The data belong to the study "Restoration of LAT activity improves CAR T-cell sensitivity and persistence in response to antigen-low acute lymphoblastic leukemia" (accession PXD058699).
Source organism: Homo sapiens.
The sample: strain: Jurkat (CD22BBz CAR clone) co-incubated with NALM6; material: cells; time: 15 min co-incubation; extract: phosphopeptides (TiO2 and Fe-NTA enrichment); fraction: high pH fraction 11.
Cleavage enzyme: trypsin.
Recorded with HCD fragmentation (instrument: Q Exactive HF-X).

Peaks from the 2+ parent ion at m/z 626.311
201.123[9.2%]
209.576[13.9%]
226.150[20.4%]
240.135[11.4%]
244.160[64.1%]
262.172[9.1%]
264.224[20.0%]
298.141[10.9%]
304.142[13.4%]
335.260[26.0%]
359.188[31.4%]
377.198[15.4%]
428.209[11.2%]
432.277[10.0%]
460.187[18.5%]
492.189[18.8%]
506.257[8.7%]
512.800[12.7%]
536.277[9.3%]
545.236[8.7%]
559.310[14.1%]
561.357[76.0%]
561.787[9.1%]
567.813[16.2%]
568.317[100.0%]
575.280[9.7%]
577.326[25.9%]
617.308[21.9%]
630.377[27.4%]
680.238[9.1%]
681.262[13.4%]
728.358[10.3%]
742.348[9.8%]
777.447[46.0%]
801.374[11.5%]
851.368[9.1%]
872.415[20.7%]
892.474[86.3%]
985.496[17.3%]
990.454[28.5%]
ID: EK(+4)DFS(ph)PEALK(+4) (high)
Modifications: a SILAC label on K2, phosphorylation on S5 and a SILAC label on K10
Formula: C52H75[2H]8N12O21P
Matched intensity: 59%
Cleavages seen: 7 of 9
Species: Homo sapiens
Measured neutral mass: 1250.607 Da
Order not shown by the fragments: P6-E7, L9-K10
Peak assignments:
| m/z | ion |
|---|---|
| 892.474 | y8-H3PO4 |
| 561.357 | y5 |
| 244.160 | b2-H2O |
| 777.447 | y7-H3PO4 |
| 359.188 | b3-H2O |
| 990.454 | y8 |
| 630.377 | y6-H3PO4 |
| 335.260 | y3 |
| 577.326 | prec-H3PO4(2+) |
| 617.308 | prec-H2O(2+) |
| 264.224 | y2 |
| 377.198 | b3 |
| 512.800 | y9-H3PO4(2+) |
| 298.141 | int(PEA) |
| 728.358 | y6 |
| 561.787 | y9(2+) |
| 262.172 | b2 |
| 506.257 | b4-H2O |